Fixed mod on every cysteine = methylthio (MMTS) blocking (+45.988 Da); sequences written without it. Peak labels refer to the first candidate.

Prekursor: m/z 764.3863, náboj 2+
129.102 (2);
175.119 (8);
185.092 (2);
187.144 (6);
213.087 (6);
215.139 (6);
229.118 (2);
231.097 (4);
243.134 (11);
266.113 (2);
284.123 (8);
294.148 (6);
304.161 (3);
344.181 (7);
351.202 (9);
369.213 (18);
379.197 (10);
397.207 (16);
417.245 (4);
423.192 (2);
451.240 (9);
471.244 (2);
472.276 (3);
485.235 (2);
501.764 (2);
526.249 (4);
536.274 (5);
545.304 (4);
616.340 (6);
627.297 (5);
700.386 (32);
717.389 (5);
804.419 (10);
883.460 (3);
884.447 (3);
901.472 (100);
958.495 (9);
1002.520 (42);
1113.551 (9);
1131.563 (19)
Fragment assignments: y1+ +R (175.119) | y2+ +E (304.161) | y3+ +I (417.245) | y4+ +Q (545.304) | y5+ +A (616.340) | y6+ +T (717.389) | y7+ +S (804.419) | y8+ +P (901.472) | y8++ (451.240) | y9+ +T (1002.520) | y9++ (501.764) | y10+ +E (1131.563) | b3+ +(pyro)-QAT (284.123) | b4+ +L (397.207) | b5+ +E (526.249) | b6+ +T (627.297) | y8-H2O+ (883.460) | y8-NH3+ (884.447) | y10-H2O+ (1113.551) | b3-H2O+ (266.113) | b4-H2O+ (379.197) | a4+ (369.213) | int(PS) (185.092) | int(TL-CO) (187.144) | int(ET-H2O) (213.087) | int(TL) (215.139) | int(ET) (231.097) | int(LE) (243.134) | int(TLE) (344.181) | int(PSTAQ) (485.235)
Interpretation: (pyro)-QATLETPSTAQIER
Match probability: 99%
Modified residues: cyclisation to pyroglutamate on the N-terminus | Calculated mass: 1526.7577 Da | Error: +0.3 ppm | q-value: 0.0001 | Source protein: Uncharacterized protein (AXG93_4225s1010, A0A176WRP2) | Residues: 1616-1629 | Protein's organism: Marchantia polymorpha | Neutral mass: 1526.758 Da

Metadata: Material from Marchantia polymorpha was analysed. Digest: trypsin. The instrument was Orbitrap Exploris 480, and the fragmentation method was HCD.